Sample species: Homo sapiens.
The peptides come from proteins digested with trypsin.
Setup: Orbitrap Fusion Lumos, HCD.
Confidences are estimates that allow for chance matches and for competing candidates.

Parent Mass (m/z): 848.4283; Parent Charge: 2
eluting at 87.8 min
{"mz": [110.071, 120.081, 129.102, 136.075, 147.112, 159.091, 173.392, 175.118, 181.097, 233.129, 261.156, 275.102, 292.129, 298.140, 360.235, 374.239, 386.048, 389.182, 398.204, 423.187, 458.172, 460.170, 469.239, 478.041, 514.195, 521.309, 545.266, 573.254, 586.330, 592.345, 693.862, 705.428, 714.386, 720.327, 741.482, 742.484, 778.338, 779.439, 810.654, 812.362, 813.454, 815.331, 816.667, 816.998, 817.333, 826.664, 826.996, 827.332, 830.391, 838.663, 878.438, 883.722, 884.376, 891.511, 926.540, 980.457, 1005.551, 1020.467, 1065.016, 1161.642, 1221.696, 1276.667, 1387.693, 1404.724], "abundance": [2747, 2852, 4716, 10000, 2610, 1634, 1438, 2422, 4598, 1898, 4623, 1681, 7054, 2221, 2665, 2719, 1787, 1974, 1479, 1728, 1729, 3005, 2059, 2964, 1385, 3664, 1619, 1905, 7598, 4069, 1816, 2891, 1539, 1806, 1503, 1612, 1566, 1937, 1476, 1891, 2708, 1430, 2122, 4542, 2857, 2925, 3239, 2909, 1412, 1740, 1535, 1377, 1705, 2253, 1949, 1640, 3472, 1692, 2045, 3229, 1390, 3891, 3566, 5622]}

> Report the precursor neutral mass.
M = (m/z − 1.00728) × 2 = 1694.842 Da.

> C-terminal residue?
Lysine, written K.

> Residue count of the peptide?
Length: 14 residues.

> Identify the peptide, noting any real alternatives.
{"YQQDGVNWLAFLNK": "very strong"}

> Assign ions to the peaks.
mz,ion
136.08,imm Y
292.13,b2
1404.72,y12
129.10,y1-H2O
261.16,y2
592.35,y5
1276.67,y11
521.31,y4
1387.69,y12-NH3
1005.55,y8
1161.64,y10
705.43,y6
120.08,imm F
374.24,y3
147.11,y1
891.51,y7
693.86,y12-H2O²⁺
275.10,b2-NH3
159.09,imm W

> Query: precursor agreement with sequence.
Calculated m/z 848.4281 implies an error of +0.2 ppm.

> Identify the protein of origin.
TATA-binding protein-associated factor 172 (BTAF1, O14981), residues 1269 to 1282.